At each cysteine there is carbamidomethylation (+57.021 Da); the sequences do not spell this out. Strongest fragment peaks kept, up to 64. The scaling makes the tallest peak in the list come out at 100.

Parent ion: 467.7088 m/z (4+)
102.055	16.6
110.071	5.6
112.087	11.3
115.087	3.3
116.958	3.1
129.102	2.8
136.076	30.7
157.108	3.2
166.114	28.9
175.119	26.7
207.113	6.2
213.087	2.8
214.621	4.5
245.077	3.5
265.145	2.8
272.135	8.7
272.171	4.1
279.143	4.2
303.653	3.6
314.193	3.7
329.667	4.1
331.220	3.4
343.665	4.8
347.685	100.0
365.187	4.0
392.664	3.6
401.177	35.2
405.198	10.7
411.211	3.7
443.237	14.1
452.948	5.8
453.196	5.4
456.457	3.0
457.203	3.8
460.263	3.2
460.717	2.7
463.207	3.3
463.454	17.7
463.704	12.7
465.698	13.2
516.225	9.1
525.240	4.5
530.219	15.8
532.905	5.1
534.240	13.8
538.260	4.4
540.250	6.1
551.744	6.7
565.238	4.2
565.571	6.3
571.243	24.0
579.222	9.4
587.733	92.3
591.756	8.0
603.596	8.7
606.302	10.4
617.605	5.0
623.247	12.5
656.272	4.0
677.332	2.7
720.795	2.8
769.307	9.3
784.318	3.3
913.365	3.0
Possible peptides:
* RDREEDEEDAYERR (confidence 99%)
Molecular formula: C73H114N26O32 | Share of listed intensity explained: 87% | Bonds covered: 13 of 13 | Source protein: RNA-binding protein 25 (RBM25, P49756) | Residues: 431-444 | Taxon: Homo sapiens | Neutral mass: 1866.806 Da | Order taken from the database: none
Peak identities: immonium E at 102.055, immonium R-NH3 at 112.087, immonium Y at 136.076, y1-H2O at 157.108, y2++ at 166.114, y1 at 175.119, b3++ at 214.621, int. ED at 245.077, b2 at 272.135, b4++ at 279.143, y4-NH3++ at 303.653, y2-NH3 at 314.193, y2 at 331.220, b5++ at 343.665, y5++ at 347.685, b6-NH3++ at 392.664, b6++ at 401.177, y6++ at 405.198, b3-NH3 at 411.211, y3-NH3 at 443.237, y3 at 460.263, y7-H2O++ at 460.717, precursor-H2O++++ at 463.207, precursor-NH3++++ at 463.454, precursor-NH3++++ iso1 at 463.704, b7++ at 465.698, y8-H2O++ at 525.240, b8++ at 530.219, y12+++ at 532.905, y8++ at 534.240, b4-NH3 at 540.250, b13+++ at 565.238, b13+++ iso1 at 565.571, y13+++ at 571.243, b9-NH3++ at 579.222, b9++ at 587.733, y9++ at 591.756, y4-NH3 at 606.302, b10++ at 623.247, y10++ at 656.272, y5-NH3 at 677.332, y11++ at 720.795, b12++ at 769.307, b6-NH3 at 784.318, b7-NH3 at 913.365

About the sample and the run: Sample from Homo sapiens. Recorded for this sample: method: Q Exactive, LC-MS/MS. The proteins were cleaved with trypsin. The experiment used HCD for fragmentation.